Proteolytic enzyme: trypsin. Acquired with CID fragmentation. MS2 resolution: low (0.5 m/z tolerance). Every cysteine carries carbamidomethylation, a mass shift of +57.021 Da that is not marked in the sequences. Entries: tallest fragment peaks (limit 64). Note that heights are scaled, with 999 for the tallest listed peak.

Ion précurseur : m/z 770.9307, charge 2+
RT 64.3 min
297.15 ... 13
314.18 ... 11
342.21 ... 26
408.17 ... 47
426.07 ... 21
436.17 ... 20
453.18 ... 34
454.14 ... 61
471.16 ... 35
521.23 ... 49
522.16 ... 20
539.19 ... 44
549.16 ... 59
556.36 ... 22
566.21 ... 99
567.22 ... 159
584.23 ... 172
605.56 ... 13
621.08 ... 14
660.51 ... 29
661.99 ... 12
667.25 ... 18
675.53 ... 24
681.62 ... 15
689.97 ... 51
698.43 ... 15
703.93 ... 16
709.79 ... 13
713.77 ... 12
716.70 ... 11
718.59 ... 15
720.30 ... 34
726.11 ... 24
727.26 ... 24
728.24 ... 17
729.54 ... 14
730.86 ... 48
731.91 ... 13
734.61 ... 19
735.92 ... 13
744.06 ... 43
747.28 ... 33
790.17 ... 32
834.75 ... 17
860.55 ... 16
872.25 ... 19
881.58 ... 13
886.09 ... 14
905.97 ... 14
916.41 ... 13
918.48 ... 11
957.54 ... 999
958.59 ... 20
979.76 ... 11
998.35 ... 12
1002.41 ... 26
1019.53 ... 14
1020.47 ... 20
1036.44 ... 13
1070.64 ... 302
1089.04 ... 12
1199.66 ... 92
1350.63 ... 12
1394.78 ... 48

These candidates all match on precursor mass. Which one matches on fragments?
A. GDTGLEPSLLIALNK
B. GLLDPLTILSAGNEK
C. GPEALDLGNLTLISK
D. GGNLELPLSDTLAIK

D, that is, GGNLELPLSDTLAIK. Series b and y, matched ions: 4 for A, 3 for B, 2 for C and 13 for D.

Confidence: almost certain, 99%
Peak labels: 957.54 -> y9+, 1070.64 -> y10+, 584.23 -> b6+, 567.22 -> b6-NH3+, 566.21 -> b6-H2O+, 1199.66 -> y11+, 454.14 -> b5-NH3+, 1394.78 -> b14+, 471.16 -> b5+, 453.18 -> b5-H2O+, 747.28 -> y7+, 660.51 -> y6+, 342.21 -> b4+, 556.36 -> a6+, 958.59 -> y9+ isotope